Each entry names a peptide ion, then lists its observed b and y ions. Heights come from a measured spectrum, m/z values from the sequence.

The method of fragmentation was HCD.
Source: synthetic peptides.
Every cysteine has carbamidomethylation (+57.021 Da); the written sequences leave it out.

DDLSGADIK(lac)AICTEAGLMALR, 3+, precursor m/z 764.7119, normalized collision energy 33
175.119;100 = y1+,
231.061;15 = b2+,
288.203;22 = y2+,
344.145;19 = b3+,
431.177;26 = b4+,
490.281;27 = y4+,
603.365;17 = y5+,
660.386;91 = y6+,
731.423;69 = y7+,
787.347;17 = b8+,
860.466;43 = y8+,
961.514;70 = y9+,
1058.500;13 = b10+

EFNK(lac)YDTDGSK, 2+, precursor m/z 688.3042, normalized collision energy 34
147.113;17 = y1+,
234.145;9 = y2+,
277.118;10 = b2+,
291.166;43 = y3+,
391.161;3 = b3+,
406.193;18 = y4+,
493.227;4 = y8++,
507.241;41 = y5+,
550.249;2 = y9++,
591.277;4 = b4+,
622.268;64 = y6+,
785.331;100 = y7+,
985.447;29 = y8+,
1099.490;29 = y9+

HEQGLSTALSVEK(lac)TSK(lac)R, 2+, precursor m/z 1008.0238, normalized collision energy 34
175.119;37 = y1+,
267.109;100 = b2+,
452.189;16 = b4+,
462.267;9 = y3+,
565.273;28 = b5+,
652.305;12 = b6+,
763.431;17 = y5+,
824.390;8 = b8+,
892.473;20 = y6+,
991.542;14 = y7+,
1078.574;43 = y8+,
1191.658;24 = y9+,
1262.695;27 = y10+,
1363.743;29 = y11+,
1450.775;52 = y12+,
1452.733;18 = b13+,
1620.880;29 = y14+,
1748.939;28 = y15+

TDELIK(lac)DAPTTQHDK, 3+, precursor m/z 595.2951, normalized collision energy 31
147.113;100 = y1+,
200.103;4 = y3++,
217.082;69 = b2+,
262.140;11 = y2+,
264.132;2 = y4++,
346.124;44 = b3+,
399.199;24 = y3+,
413.706;16 = y7++,
449.225;10 = y8++,
459.209;31 = b4+,
506.738;3 = y9++,
527.257;9 = y4+,
572.293;21 = b5+,
606.796;29 = y10++,
628.305;6 = y5+,
629.314;5 = b11++,
663.338;17 = y11++,
719.880;5 = y12++,
729.353;25 = y6+,
772.409;4 = b6+,
784.402;4 = y13++,
826.405;53 = y7+,
841.915;1 = y14++,
897.442;15 = y8+,
1012.469;34 = y9+,
1212.585;22 = y10+

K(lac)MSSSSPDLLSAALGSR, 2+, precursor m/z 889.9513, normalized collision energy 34
175.119;29 = y1+,
332.164;4 = b2+,
419.196;5 = b3+,
593.260;9 = b5+,
680.292;15 = b6+,
1099.611;30 = y11+,
1186.643;100 = y12+

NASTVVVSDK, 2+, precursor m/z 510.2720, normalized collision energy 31
147.113;100 = y1+,
186.087;53 = b2+,
262.140;29 = y2+,
273.119;11 = b3+,
349.172;23 = y3+,
374.167;24 = b4+,
547.309;59 = y5+,
747.425;68 = y7+,
834.457;58 = y8+,
905.494;26 = y9+

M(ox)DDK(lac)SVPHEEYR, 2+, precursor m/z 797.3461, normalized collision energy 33
175.119;43 = y1+,
263.070;14 = b2+,
338.182;15 = y2+,
378.097;13 = b3+,
415.693;8 = y6++,
467.225;12 = y3+,
578.213;11 = b4+,
596.267;8 = y4+,
723.828;36 = y11++,
830.379;100 = y6+,
929.448;12 = y7+,
1016.480;22 = y8+

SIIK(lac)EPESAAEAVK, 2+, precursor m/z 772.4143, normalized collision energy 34
147.113;6 = y1+,
201.123;28 = b2+,
246.181;2 = y2+,
314.207;31 = b3+,
317.218;4 = y3+,
338.187;1 = y7++,
446.261;8 = y4+,
451.235;5 = y9++,
514.324;7 = b4+,
517.298;7 = y5+,
588.335;3 = y6+,
615.814;2 = y11++,
643.366;3 = b5+,
675.367;8 = y7+,
804.410;4 = y8+,
901.463;100 = y9+,
1030.505;38 = y10+,
1230.621;24 = y11+,
1343.705;6 = y12+